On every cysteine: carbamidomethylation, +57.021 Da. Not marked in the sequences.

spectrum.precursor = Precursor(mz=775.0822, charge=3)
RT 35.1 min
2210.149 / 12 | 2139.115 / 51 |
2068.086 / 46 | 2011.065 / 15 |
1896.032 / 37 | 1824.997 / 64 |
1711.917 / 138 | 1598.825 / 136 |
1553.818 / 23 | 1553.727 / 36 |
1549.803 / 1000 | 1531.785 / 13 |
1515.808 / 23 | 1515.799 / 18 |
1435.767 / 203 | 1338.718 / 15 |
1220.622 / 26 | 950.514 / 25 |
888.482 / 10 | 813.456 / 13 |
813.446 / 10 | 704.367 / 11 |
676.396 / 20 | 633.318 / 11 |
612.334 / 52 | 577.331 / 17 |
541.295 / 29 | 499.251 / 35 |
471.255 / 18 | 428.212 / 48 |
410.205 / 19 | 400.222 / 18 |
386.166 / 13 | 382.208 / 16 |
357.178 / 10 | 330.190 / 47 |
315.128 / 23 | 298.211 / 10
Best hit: LAAGDAILYPSTSLHHVTTVTR (prob. 99%)
Elemental formula: C103H167N29O32
Calculated mass: 2322.2332 Da
Error: -3.6 ppm
Cleavages seen: 14 of 21
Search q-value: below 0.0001
From protein: PKHD-type hydroxylase CC_0027 (CC_0027, Q9AC39)
Residues: 145-166
Organism: Caulobacter vibrioides
Measured neutral mass: 2322.225 Da
Residues whose order the peaks leave open: S11-L14, T18-R22
Interpreted peaks: 298.211 int AIL | 315.128 int AAGD | 330.190 y6-NH3++ | 357.178 int GDAI | 410.205 b5-H2O | 428.212 b5 | 471.255 a6 | 499.251 b6 | 577.331 y5 | 612.334 b7 | 676.396 y6 | 813.456 y7 | 888.482 b9 | 950.514 y8 | 1338.718 y12 | 1435.767 y13 | 1598.825 y14 | 1711.917 y15 | 1824.997 y16 | 1896.032 y17 | 2011.065 y18 | 2068.086 y19 | 2139.115 y20 | 2210.149 y21

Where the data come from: Organism: Caulobacter vibrioides NA1000. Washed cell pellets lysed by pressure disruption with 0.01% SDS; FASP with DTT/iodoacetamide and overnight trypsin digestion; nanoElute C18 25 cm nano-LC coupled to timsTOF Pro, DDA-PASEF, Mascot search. Conditions of this sample: strain: NA1000; material: whole cells. Digestion: trypsin. Instrument for these spectra: timsTOF Pro.